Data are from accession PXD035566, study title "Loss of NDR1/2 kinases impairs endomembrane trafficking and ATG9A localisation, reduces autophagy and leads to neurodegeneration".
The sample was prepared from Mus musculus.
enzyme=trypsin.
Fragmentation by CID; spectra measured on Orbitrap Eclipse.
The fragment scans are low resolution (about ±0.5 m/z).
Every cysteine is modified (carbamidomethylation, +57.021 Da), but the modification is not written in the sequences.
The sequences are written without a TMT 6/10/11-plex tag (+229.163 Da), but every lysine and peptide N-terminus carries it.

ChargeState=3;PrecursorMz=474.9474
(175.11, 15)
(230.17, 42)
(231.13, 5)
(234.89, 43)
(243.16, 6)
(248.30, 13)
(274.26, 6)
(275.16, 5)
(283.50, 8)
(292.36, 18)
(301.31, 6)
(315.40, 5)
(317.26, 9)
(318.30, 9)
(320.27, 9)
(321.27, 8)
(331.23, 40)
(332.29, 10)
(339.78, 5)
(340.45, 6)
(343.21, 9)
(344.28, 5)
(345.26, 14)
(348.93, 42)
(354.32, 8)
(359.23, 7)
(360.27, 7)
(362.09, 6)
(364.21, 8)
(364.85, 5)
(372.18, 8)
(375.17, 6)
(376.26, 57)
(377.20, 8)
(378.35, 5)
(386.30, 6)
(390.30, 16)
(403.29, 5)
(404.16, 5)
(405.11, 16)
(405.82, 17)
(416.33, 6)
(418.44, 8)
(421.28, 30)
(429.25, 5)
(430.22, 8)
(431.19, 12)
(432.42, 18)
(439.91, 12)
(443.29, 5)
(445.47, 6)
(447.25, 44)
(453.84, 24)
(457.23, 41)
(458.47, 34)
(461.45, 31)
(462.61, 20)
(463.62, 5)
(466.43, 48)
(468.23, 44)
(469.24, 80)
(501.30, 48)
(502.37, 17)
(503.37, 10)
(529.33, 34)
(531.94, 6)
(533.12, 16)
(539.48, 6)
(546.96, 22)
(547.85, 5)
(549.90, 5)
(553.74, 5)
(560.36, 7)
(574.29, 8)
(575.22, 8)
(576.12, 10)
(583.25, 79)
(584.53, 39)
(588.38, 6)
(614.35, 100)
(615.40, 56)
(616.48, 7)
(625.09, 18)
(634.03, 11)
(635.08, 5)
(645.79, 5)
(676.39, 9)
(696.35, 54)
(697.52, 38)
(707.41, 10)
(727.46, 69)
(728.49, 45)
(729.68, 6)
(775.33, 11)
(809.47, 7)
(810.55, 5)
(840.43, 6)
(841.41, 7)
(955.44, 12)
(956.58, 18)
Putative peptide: AAELLLDHGVR
Probability correct: 99%
Modifications: only the fixed ones | Molecular formula: C60[13C]4H108N17[15N]O18 | Theoretical neutral mass: 1421.8194 Da | Precursor error: +0.7 ppm | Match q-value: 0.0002 | Neutral mass: 1421.820 Da
Peak identities: 175.11 y1 | 274.26 y2 | 331.23 y3 | 468.23 y4 | 583.25 y5 | 292.36 y5++ | 696.35 y6 | 348.93 y6++ | 809.47 y7 | 405.11 y7++ | 301.31 b1 | 372.18 b2 | 501.30 b3 | 614.35 b4 | 727.46 b5 | 364.21 b5++ | 840.43 b6 | 955.44 b7 | 546.96 b8++ | 625.09 b10++ | 502.37 b3 isotope